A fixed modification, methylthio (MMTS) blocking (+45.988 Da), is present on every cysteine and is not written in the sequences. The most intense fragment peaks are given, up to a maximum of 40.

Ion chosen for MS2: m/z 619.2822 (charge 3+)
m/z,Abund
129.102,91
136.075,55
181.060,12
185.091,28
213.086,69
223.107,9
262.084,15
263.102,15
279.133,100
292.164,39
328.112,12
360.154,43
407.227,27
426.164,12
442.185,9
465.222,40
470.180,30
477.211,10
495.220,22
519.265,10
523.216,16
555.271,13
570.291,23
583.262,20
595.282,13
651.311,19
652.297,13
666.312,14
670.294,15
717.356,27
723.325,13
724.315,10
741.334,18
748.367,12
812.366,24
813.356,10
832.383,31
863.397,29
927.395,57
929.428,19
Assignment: NM(+15.99)AHLSAADPDFYKPY
Assignment confidence: 0.99
Error: +0.0 ppm
Explained intensity: 80%
Cleavages seen: 12 of 15
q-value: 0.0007
Protein: Pleiotropic ABC efflux transporter of multiple drugs (PDR5, P33302)
Residues: 110-125
Taxon: Saccharomyces cerevisiae
Observed mass: 1854.825 Da
Assigned peaks:
279.133  y2
407.227  y3
570.291  y4
717.356  y5
832.383  y6
929.428  y7
465.222  y7²⁺
262.084  b2
470.180  b4
583.262  b5
670.294  b6
741.334  b7
812.366  b8
927.395  b9
519.265  b5-CH4SO
723.325  b7-H2O
748.367  b8-CH4SO
863.397  b9-CH4SO
442.185  a4
555.271  a5
185.091  int DP-CO
213.086  int DP
263.102  int DF
292.164  int YK
328.112  int DPD
360.154  int PDF
426.164  int DFY
523.216  int PDFY
651.311  int PDFYK
136.075  imm Y

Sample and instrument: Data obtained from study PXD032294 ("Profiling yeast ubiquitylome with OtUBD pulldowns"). The sample derives from Saccharomyces cerevisiae. Sample conditions: material: whole cell lysate, affinity pulldown eluate; medium: YPD; time: mid-exponential phase. Proteolytic enzyme: trypsin. Mass spectrometer used: Q Exactive.